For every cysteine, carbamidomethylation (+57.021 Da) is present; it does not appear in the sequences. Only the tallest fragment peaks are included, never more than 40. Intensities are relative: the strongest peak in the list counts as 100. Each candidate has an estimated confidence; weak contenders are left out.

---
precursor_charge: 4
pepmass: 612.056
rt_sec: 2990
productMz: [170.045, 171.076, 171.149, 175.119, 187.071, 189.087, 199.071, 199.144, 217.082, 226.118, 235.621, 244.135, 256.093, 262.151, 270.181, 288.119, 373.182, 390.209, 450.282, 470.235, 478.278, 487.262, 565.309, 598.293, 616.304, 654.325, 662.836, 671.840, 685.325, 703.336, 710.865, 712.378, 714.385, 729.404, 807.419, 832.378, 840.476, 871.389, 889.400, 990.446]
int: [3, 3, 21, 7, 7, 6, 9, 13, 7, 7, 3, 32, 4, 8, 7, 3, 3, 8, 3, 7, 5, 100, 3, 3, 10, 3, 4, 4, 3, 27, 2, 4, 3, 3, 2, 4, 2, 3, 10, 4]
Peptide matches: {"VVAAHSFKVDNSSLTGESEPQSR": 0.99}
Chemical formula: C103H165N31O38; Bond coverage: 16 of 22; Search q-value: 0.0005; Protein: Sodium/potassium-transporting ATPase subunit alpha (A4LAB2); Residues: 210-232; Precursor neutral mass: 2444.195 Da
Interpreted peaks: 175.119 y(1) | 262.151 y(2) | 390.209 y(3) | 487.262 y(4) | 244.135 y(4) 2+ | 616.304 y(5) | 703.336 y(6) | 832.378 y(7) | 889.400 y(8) | 990.446 y(9) | 199.144 b(2) | 270.181 b(3) | 478.278 b(5) | 565.309 b(6) | 712.378 b(7) | 840.476 b(8) | 671.840 b(13) 2+ | 807.419 b(16) 2+ | 373.182 y(3)-NH3 | 470.235 y(4)-NH3 | 235.621 y(4)-NH3 2+ | 598.293 y(5)-H2O | 685.325 y(6)-H2O | 871.389 y(8)-H2O | 662.836 b(13)-H2O 2+ | 171.149 a(2) | 450.282 a(5) | 187.071 int. GE | 189.087 int. ES-CO | 199.071 int. ES-H2O | 217.082 int. ES | 226.118 int. PQ | 288.119 int. TGE

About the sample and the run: The study covers Homo sapiens and Doryteuthis pealeii. Proteins were proteolysed with trypsin. MS/MS on Orbitrap Exploris 480, fragmentation by HCD.